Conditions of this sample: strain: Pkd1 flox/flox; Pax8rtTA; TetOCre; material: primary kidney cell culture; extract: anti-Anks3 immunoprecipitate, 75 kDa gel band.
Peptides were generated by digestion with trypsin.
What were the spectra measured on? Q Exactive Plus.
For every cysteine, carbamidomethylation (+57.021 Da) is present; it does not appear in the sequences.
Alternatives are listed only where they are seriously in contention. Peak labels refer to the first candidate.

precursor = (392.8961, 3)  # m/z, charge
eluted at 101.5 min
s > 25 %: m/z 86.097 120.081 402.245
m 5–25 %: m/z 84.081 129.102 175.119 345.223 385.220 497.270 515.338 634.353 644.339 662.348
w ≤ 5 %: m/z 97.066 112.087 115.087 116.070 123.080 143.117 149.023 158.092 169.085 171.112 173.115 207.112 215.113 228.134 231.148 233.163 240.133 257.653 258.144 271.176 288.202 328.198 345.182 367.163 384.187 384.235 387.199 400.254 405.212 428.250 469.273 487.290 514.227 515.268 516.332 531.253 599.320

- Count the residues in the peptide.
  11 residues in total.

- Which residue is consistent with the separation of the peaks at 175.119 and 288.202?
  With a residue mass of 113.084, leucine or isoleucine (L/I) matches the gap of 113.083.

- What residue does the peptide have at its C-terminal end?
  R (arginine).

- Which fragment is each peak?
  - imm K-17, 84.081
- imm L/I, 86.097
- imm R-17, 112.087
- imm F, 120.081
- internal GL-28, 143.117
- y1-17, 158.092
- internal GL, 171.112
- y3^2, 173.115
- y1, 175.119
- internal LGG, 228.134
- b2-18, 240.133
- b2, 258.144
- y2-17, 271.176
- y2, 288.202
- y3-17, 328.198
- y3, 345.223
- y4-18, 384.235
- y4-17, 385.220
- a4, 400.254
- y4, 402.245
- internal GLSF, 405.212
- b4, 428.250
- b5-18, 497.270
- a6, 634.353
- b6-18, 644.339
- b6, 662.348

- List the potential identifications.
  KEGLSFLGGLR
Chance of being right: 99%

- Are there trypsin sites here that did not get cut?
  1, namely after K1.